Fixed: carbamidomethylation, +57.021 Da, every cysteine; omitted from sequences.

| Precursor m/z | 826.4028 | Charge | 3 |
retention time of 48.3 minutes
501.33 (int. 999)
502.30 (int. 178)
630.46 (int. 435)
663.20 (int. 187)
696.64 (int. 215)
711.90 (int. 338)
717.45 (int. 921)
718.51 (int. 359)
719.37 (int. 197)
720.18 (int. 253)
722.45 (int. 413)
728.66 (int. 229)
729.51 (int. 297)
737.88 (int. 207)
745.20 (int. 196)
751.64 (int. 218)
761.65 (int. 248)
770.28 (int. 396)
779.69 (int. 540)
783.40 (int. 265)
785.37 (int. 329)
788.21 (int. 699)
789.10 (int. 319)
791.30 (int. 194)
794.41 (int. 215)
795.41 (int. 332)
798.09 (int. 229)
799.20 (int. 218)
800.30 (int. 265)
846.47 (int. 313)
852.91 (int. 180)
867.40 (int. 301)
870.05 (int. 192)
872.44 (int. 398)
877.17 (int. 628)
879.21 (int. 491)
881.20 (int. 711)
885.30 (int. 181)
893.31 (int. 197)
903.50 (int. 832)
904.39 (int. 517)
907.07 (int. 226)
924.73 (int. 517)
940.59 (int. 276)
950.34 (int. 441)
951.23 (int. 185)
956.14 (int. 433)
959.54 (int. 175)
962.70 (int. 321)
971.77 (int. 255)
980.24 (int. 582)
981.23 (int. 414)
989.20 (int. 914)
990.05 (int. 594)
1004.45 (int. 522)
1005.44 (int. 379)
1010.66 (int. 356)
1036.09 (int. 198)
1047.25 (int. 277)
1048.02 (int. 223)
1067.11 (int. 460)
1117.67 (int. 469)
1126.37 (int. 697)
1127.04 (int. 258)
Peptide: IISANGCK[+14.0157]VDNSSLTGESEPQTR 0.25 or IISANGCKVD[+14.0157]NSSLTGESEPQTR 0.10 or none of these 0.65
The site of the modification is ambiguous.
Measured neutral mass: 2476.187 Da
Annotated peaks, assuming the first: y4 = 501.33; y4 isotope = 502.30; y5 = 630.46; y6 = 717.45; y6 isotope = 718.51; b14-18^2+ = 728.66; b15^2+ = 788.21; y7 = 846.47; b17^2+ = 881.20; y8 = 903.50; y8 isotope = 904.39; b18^2+ = 924.73; b9-17 = 940.59; b19^2+ = 989.20; y9 = 1004.45; y9 isotope = 1005.44; y19^2+ = 1047.25; y10 = 1117.67; y21^2+ = 1126.37

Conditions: The specimen is from Bos taurus. Protein cleavage by trypsin. The mass spectrometer was LTQ Orbitrap Velos. MS2 resolution: low (0.5 m/z tolerance).